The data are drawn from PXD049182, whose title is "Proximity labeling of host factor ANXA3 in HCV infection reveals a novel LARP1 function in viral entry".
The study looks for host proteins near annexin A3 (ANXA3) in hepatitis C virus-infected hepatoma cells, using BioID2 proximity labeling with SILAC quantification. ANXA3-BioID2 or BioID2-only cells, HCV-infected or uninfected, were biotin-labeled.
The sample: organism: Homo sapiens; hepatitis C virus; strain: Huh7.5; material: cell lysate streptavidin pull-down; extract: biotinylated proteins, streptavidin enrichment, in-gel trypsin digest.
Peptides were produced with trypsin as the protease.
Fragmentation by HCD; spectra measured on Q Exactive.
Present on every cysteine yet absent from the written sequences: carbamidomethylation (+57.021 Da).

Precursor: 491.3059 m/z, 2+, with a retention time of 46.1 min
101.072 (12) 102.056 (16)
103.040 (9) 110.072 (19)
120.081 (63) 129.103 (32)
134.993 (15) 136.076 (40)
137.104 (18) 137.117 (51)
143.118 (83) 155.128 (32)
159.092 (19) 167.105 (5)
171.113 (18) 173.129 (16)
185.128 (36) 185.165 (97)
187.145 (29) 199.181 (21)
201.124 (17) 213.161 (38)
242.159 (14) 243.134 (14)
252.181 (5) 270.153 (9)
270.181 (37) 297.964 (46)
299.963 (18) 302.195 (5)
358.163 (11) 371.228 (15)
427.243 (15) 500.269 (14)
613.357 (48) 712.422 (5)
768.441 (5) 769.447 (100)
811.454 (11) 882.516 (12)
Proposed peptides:
#1 VLGVLEVSR(+10) - 0.99
Modified residues: a heavy SILAC label on R9; Molecular formula: C37[13C]6H78N8[15N]4O13; Calculated mass: 980.5894 Da; Precursor mass error: +8.0 ppm; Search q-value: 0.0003; Protein: Integrin-linked kinase-associated serine/threonine phosphatase 2C (ILKAP, Q9H0C8); Residues: 283-291
Annotation: 185.128 is y(1) | 371.228 is y(3) | 500.269 is y(4) | 613.357 is y(5) | 712.422 is y(6) | 769.447 is y(7) | 882.516 is y(8) | 213.161 is b(2) | 270.181 is b(3) | 185.165 is a(2) | 102.056 is imm. E